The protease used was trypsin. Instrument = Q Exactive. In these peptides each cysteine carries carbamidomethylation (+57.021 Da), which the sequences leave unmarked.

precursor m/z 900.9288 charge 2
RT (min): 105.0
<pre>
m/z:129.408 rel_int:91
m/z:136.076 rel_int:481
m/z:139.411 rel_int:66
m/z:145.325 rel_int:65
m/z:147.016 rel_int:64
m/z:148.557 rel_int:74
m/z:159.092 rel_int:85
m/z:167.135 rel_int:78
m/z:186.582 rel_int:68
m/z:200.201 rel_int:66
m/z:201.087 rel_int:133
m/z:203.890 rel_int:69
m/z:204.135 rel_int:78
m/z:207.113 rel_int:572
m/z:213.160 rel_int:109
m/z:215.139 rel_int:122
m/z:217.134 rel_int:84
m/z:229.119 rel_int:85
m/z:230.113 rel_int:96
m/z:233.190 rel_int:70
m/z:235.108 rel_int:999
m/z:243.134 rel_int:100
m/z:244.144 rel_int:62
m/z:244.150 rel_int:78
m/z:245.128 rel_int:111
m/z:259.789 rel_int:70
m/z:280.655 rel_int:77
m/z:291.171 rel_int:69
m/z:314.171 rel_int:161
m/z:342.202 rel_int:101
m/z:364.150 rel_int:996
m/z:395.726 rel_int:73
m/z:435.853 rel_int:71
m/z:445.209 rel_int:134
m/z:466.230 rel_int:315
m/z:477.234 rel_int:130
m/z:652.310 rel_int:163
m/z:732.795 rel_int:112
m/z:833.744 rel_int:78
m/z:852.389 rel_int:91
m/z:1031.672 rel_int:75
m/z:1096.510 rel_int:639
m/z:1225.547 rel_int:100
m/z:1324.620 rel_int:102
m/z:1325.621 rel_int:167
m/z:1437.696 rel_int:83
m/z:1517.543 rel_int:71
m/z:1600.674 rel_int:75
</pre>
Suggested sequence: YAEIVEPFEAWFDGK (confidence 0.99)
Chemical formula: C87H117N17O25
Cleavages seen: 9 of 14
Cleavage: one end was not made by the enzyme
Fragment annotation:
136.076 immonium Y
159.092 immonium W
201.087 AE internal
204.135 y(2)
207.113 a(2)
213.160 IV internal
215.139 EI-28 internal
217.134 PF-28 internal
229.119 VE internal
235.108 b(2)
243.134 EI internal
245.128 PF internal
314.171 AEI internal
342.202 EIV internal
364.150 b(3)
445.209 PFEA internal
466.230 y(4)
477.234 b(4)
652.310 y(5)
852.389 y(7)
1096.510 y(9)
1225.547 y(10)
1324.620 y(11)
1437.696 y(12)